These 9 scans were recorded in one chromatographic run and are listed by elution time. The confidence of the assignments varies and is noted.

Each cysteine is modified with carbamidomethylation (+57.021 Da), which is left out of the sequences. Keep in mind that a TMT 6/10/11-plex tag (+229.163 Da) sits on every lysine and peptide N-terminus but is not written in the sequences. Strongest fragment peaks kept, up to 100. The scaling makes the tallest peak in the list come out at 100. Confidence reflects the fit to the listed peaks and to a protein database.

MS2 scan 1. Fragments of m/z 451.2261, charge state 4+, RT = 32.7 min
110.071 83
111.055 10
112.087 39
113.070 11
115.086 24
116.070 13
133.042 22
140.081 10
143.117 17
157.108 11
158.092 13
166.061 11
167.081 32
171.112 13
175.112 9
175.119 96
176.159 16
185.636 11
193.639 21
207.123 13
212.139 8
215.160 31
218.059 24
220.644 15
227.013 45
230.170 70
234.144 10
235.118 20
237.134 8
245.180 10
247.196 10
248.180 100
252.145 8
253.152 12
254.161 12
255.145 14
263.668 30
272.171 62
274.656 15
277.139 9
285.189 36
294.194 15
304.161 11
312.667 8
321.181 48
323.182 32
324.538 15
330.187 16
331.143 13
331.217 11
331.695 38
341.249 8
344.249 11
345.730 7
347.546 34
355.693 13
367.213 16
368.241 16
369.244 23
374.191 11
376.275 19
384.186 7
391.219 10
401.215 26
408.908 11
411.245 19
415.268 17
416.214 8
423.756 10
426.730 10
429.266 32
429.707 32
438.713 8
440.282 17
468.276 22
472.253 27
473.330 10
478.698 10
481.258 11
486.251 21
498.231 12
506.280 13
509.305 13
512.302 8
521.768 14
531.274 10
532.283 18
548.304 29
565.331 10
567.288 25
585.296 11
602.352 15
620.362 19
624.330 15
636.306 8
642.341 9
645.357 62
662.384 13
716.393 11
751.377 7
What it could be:
1) RAS[Phospho]DCGLAPHRPR (99%)
Fragment matches: 110.071 is imm H; 112.087 is imm R-NH3; 133.042 is imm C(cam); 157.108 is y1-H2O; 158.092 is y1-NH3; 175.119 is y1; 193.639 is b1++; 220.644 is b2-NH3++; 230.170 is whole tag; 254.161 is y2-H2O; 255.145 is y2-NH3; 263.668 is b3-H3PO4++; 272.171 is y2; 274.656 is y4-NH3++; 321.181 is b4-H3PO4++; 323.182 is y5-NH3++; 331.143 is CGL internal; 331.695 is y5++; 367.213 is y6++; 391.219 is PHR internal; 411.245 is y3-NH3; 423.756 is y7++; 426.730 is precursor-H3PO4++++; 429.707 is b6-H3PO4++; 440.282 is b2-NH3; 478.698 is b6++; 486.251 is b7-H3PO4++; 521.768 is b8-H3PO4++; 532.283 is y9++; 548.304 is y4-NH3; 565.331 is y4; 645.357 is y5-NH3; 662.384 is y5; 716.393 is y6-NH3

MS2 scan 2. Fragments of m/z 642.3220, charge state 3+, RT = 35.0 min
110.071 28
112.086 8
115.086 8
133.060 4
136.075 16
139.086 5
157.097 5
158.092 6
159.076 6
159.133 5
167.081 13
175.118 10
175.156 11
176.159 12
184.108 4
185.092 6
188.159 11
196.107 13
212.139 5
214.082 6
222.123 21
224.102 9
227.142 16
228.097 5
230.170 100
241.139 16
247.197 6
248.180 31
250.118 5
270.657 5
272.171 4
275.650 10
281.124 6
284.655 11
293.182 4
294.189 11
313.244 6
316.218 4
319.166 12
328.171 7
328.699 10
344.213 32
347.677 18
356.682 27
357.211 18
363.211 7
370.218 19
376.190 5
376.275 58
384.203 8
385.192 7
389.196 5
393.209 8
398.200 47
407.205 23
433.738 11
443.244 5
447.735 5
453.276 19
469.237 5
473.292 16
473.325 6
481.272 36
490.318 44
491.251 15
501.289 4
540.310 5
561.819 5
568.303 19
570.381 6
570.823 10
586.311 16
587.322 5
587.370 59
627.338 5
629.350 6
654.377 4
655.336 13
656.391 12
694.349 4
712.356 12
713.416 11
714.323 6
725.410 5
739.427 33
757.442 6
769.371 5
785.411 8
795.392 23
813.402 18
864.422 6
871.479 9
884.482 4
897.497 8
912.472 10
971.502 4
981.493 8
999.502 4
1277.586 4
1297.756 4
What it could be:
1) NHSSGTVSATS[Phospho]PNK (95%)
Fragment matches: 110.071 is imm H; 159.076 is GT internal; 230.170 is whole tag; 241.139 is b2++; 275.650 is b3-H2O++; 284.655 is b3++; 294.189 is y3++; 316.218 is a1; 319.166 is b4-H2O++; 328.171 is b4++; 328.699 is y4-H3PO4++; 344.213 is b1; 347.677 is b5-H2O++; 356.682 is b5++; 376.275 is y1; 398.200 is b6-H2O++; 407.205 is b6++; 447.735 is b7-H2O++; 453.276 is a2; 473.292 is y2-NH3; 481.272 is b2; 490.318 is y2; 491.251 is b8-H2O++; 540.310 is a3; 568.303 is b3; 587.370 is y3; 627.338 is a4; 655.336 is b4; 656.391 is y4-H3PO4; 694.349 is b5-H2O; 712.356 is b5; 757.442 is y5-H3PO4; 785.411 is a6; 795.392 is b6-H2O; 813.402 is b6; 884.482 is a7; 912.472 is b7; 981.493 is b8-H2O; 999.502 is b8

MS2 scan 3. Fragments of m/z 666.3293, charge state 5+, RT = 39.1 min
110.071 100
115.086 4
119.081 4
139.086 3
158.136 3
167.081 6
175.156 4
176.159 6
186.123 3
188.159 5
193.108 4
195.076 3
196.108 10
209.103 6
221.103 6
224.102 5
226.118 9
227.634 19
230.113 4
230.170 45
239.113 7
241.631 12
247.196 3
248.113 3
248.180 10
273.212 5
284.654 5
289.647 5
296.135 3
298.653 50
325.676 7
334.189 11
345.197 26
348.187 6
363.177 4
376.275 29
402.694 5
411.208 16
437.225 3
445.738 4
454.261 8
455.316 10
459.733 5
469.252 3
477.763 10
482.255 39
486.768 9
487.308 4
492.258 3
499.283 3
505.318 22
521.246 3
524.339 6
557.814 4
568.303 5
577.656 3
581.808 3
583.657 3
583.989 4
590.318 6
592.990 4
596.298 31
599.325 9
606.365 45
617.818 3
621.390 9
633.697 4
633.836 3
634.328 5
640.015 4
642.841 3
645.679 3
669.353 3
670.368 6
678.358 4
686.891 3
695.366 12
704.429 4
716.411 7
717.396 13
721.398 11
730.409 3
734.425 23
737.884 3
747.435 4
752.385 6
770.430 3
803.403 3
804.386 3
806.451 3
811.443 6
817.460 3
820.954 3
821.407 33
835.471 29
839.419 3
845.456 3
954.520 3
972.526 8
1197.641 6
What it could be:
1) DHNVGS[Phospho]PPKSPTHAS[Phospho]PQHTQTEK (90%)
Fragment matches: 110.071 is imm H; 209.103 is HA internal; 221.103 is TH-H2O internal; 226.118 is PQ internal; 230.113 is TQ internal; 230.170 is whole tag; 239.113 is TH internal; 241.631 is b2++; 289.647 is b3-H2O++; 298.653 is b3++; 345.197 is b1; 348.187 is b4++; 363.177 is PQH internal; 376.275 is y1; 411.208 is b6-H3PO4++; 454.261 is a2; 455.316 is PK internal; 459.733 is b7-H3PO4++; 477.763 is y6-H2O++; 482.255 is b2; 486.768 is y6++; 487.308 is y2-H2O; 505.318 is y2; 568.303 is a3; 590.318 is y8-H2O++; 596.298 is b3; 599.325 is y8++; 606.365 is y3; 633.836 is y9-H3PO4++; 669.353 is y10-H3PO4++; 686.891 is b9-H3PO4++; 695.366 is b4; 716.411 is y4-H2O; 717.396 is y4-NH3; 730.409 is b10-H3PO4++; 734.425 is y4; 737.884 is y11-H3PO4++; 752.385 is b5; 817.460 is y5-H2O; 821.407 is b6-H3PO4; 835.471 is y5; 954.520 is y6-H2O; 972.526 is y6; 1197.641 is y8

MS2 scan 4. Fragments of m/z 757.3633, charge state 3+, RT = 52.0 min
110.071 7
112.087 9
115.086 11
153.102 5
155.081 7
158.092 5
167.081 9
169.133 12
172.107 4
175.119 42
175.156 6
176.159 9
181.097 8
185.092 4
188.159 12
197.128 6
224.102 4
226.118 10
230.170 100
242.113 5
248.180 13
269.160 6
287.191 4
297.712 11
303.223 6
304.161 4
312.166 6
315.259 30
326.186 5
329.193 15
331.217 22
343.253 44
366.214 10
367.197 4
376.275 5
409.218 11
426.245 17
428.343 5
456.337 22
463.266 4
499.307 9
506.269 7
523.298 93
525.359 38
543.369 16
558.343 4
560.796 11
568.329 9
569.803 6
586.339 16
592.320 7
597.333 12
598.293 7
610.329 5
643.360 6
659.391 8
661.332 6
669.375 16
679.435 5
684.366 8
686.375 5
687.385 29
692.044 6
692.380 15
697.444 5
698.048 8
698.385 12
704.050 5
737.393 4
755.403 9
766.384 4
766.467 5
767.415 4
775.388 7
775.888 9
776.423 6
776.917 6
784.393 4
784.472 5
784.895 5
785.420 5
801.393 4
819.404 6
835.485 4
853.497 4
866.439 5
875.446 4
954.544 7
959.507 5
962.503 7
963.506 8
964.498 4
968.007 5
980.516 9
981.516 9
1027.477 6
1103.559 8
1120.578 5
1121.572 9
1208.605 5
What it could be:
1) IISPGSST[Phospho]PSSTRS[Phospho]PPPGR (30%)
2) IISPGSST[Phospho]PS[Phospho]STRSPPPGR (20%)
3) IISPGSST[Phospho]PSS[Phospho]TRSPPPGR (15%)
4) IISPGSST[Phospho]PSST[Phospho]RSPPPGR (10%)
5) anything else (25%)
Too few site-determining ions to place the modification firmly.
Fragment matches under the best match: 112.087 is imm R-NH3; 158.092 is y1-NH3; 175.119 is y1; 224.102 is SPG-H2O internal; 230.170 is whole tag; 242.113 is SPG internal; 312.166 is y3-NH3; 315.259 is a1; 329.193 is y3; 343.253 is b1; 409.218 is y4-NH3; 426.245 is y4; 428.343 is a2; 456.337 is b2; 506.269 is y5-NH3; 523.298 is y5; 525.359 is b3-H2O; 543.369 is b3; 560.796 is y11-H3PO4++; 592.320 is y6-H3PO4; 679.435 is b5-H2O; 697.444 is b5; 766.467 is b6-H2O; 784.472 is b6; 853.497 is b7-H2O; 954.544 is b8-H3PO4; 1120.578 is y11-H3PO4

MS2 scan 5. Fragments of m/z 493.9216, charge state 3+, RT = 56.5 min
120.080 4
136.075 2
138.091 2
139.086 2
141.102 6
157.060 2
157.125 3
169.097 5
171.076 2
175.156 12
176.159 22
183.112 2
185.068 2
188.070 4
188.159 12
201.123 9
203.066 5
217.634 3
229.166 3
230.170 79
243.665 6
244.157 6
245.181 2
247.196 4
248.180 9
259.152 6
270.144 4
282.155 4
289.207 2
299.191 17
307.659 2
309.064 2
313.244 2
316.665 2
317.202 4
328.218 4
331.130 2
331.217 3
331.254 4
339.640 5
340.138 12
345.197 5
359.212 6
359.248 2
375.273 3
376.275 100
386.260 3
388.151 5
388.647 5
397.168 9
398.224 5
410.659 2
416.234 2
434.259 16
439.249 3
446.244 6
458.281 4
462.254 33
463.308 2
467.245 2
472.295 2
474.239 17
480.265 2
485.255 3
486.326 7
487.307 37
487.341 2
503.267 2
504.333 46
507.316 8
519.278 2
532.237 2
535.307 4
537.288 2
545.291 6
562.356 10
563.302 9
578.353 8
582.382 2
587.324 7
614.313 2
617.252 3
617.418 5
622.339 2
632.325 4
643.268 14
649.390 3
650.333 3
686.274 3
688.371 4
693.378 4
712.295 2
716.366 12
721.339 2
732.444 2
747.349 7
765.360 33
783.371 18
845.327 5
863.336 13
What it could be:
1) S[Phospho]YTSDLQK (90%)
2) SYT[Phospho]SDLQK (5%)
Too few site-determining ions to place the modification firmly.
Fragment matches under the best match: 136.075 is imm Y; 230.170 is whole tag; 244.157 is y2-NH3++; 359.248 is y1-NH3; 376.275 is y1; 397.168 is b1; 462.254 is b2-H3PO4; 486.326 is y2-H2O; 487.307 is y2-NH3; 504.333 is y2; 532.237 is a2; 563.302 is b3-H3PO4; 617.418 is y3; 643.268 is b3-H2O; 650.333 is b4-H3PO4; 732.444 is y4; 765.360 is b5-H3PO4; 845.327 is b5-H2O; 863.336 is b5

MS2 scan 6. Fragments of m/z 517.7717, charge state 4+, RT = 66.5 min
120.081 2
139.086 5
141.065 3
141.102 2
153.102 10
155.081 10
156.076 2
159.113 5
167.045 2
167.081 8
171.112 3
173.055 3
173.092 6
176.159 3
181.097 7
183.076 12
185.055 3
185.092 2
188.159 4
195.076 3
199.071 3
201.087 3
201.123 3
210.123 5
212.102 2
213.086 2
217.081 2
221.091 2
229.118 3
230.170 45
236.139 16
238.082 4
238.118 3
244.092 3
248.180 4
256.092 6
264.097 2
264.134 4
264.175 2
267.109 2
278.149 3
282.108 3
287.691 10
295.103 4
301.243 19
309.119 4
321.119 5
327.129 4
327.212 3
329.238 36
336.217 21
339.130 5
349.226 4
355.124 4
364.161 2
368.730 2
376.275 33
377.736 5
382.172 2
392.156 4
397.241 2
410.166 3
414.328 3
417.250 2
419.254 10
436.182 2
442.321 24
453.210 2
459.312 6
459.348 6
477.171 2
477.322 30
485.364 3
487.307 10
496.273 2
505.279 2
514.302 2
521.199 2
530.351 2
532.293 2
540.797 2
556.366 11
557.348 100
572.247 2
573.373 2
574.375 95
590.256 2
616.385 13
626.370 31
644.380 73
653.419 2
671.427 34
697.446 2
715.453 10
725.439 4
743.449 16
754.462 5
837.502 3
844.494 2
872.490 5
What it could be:
1) VLDSVEAGDTT[Phospho]PPTK (98%)
Fragment matches: 173.055 is GD internal; 173.092 is EA-CO internal; 183.076 is EA-H2O internal; 199.071 is DT-H2O internal; 201.087 is EA internal; 201.123 is LD-CO internal; 217.081 is DT internal; 229.118 is LD internal; 230.170 is whole tag; 244.092 is AGD internal; 287.691 is y3++; 301.243 is a1; 327.212 is y4-H2O++; 329.238 is b1; 336.217 is y4++; 376.275 is y1; 377.736 is y5-H3PO4++; 414.328 is a2; 442.321 is b2; 459.312 is y2-H2O; 477.171 is TT[Phospho]PP internal; 477.322 is y2; 556.366 is y3-H2O; 557.348 is b3; 574.375 is y3; 616.385 is a4; 626.370 is b4-H2O; 644.380 is b4; 653.419 is y4-H2O; 671.427 is y4; 715.453 is a5; 725.439 is b5-H2O; 743.449 is b5; 754.462 is y5-H3PO4; 844.494 is a6; 872.490 is b6

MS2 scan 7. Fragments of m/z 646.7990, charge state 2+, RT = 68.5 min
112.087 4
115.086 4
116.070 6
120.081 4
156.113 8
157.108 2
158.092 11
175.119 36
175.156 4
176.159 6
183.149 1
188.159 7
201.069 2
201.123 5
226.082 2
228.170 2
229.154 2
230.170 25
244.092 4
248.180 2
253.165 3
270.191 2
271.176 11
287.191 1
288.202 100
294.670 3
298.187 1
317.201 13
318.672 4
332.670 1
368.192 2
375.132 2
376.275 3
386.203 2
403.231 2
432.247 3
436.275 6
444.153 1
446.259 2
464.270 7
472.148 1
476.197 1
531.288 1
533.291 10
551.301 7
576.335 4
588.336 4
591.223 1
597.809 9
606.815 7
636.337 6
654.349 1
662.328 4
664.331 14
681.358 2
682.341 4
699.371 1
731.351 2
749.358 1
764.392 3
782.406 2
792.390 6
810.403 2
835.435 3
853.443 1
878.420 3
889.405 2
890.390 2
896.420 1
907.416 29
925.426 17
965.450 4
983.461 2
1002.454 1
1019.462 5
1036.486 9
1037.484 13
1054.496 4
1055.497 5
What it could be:
1) SFS[Phospho]MQDLR (98%)
Fragment matches: 112.087 is imm R-NH3; 120.081 is imm F; 157.108 is y1-H2O; 158.092 is y1-NH3; 175.119 is y1; 230.170 is whole tag; 244.092 is QD internal; 270.191 is y2-H2O; 271.176 is y2-NH3; 288.202 is y2; 317.201 is b1; 375.132 is MQD internal; 386.203 is y3-NH3; 403.231 is y3; 436.275 is a2; 446.259 is b2-H2O; 464.270 is b2; 531.288 is y4; 533.291 is b3-H3PO4; 597.809 is precursor-H3PO4++; 662.328 is y5; 664.331 is b4-H3PO4; 731.351 is y6-H3PO4; 792.390 is b5-H3PO4; 878.420 is y7-H3PO4; 907.416 is b6-H3PO4

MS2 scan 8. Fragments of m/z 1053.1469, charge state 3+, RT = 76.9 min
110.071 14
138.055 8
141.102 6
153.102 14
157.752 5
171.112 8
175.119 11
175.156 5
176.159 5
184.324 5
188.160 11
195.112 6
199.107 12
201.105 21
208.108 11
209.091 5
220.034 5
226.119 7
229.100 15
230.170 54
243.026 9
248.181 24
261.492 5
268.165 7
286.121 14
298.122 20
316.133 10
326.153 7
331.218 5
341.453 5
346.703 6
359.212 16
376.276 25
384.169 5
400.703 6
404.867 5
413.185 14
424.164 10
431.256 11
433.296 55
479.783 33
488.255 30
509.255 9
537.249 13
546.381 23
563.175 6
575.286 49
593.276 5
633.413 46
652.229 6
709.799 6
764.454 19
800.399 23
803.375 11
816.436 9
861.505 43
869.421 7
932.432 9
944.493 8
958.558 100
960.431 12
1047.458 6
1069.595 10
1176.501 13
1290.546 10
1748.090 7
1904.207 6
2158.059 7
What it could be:
1) EESPQCSENQSS[Phospho]PMGLEPPMSLGK (85%)
2) EESPQCSENQS[Phospho]SPMGLEPPMSLGK (15%)
Too few site-determining ions to place the modification firmly.
Fragment matches under the best match: 171.112 is GL internal; 195.112 is PP internal; 201.105 is PM-CO internal; 226.119 is PQ internal; 229.100 is PM internal; 230.170 is whole tag; 286.121 is PMG internal; 298.122 is PMS-H2O internal; 316.133 is PMS internal; 326.153 is PPM internal; 331.218 is a1; 359.212 is b1; 376.276 is y1; 413.185 is PPMS internal; 431.256 is y6++; 433.296 is y2; 479.783 is y7++; 488.255 is b2; 546.381 is y3; 575.286 is b3; 633.413 is y4; 764.454 is y5; 800.399 is b5; 861.505 is y6; 932.432 is a6; 958.558 is y7; 960.431 is b6; 1047.458 is b7; 1069.595 is y8-H2O; 1176.501 is b8; 1290.546 is b9

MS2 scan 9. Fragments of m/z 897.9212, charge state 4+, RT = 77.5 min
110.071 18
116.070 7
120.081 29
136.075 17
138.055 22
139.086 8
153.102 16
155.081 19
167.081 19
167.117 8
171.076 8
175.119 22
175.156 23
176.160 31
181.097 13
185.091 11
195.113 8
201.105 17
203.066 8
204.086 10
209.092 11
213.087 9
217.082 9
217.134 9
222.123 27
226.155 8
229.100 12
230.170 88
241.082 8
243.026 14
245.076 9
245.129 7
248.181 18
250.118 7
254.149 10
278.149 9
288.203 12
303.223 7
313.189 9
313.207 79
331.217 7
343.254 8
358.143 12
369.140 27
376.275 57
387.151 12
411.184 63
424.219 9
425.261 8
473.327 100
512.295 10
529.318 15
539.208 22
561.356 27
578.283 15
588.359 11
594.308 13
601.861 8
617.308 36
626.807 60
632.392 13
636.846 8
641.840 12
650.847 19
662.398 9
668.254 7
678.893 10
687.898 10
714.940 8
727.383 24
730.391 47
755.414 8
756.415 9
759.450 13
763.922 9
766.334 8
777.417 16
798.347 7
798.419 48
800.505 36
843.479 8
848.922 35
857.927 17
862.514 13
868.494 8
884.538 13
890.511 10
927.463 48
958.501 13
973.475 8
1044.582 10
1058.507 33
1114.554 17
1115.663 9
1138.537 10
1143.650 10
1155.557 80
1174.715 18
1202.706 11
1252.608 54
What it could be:
1) T[Phospho]PPRDLPTIPGVTS[Phospho]PSSDEPPMEASQSHLR (45%)
2) T[Phospho]PPRDLPTIPGVTSPSS[Phospho]DEPPMEASQSHLR (20%)
3) T[Phospho]PPRDLPTIPGVTSPS[Phospho]SDEPPMEASQSHLR (15%)
4) T[Phospho]PPRDLPTIPGVT[Phospho]SPSSDEPPMEASQSHLR (10%)
Too few site-determining ions to place the modification firmly.
Fragment matches under the best match: 110.071 is imm H; 175.119 is y1; 230.170 is whole tag; 254.149 is PGV internal; 288.203 is y2; 358.143 is PME internal; 387.151 is PSSD internal; 411.184 is b1; 425.261 is y3; 512.295 is y4; 578.283 is y10++; 594.308 is b8++; 601.861 is b9-H3PO4++; 626.807 is y11++; 641.840 is b9-H2O++; 650.847 is b9++; 678.893 is b11-H3PO4++; 727.383 is y6; 777.417 is b12++; 798.419 is y7; 927.463 is y8; 1058.507 is y9; 1138.537 is y10-NH3; 1155.557 is y10; 1202.706 is b9-H3PO4; 1252.608 is y11

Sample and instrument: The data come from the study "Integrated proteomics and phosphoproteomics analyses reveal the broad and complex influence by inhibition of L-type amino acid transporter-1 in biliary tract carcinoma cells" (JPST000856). Species of origin: Homo sapiens. Experimental condition: strain: KKU-213; material: biliary tract cancer cells; extract: IMAC phosphopeptide enrichment. The digesting enzyme was trypsin. Mass spectrometer used: Q Exactive.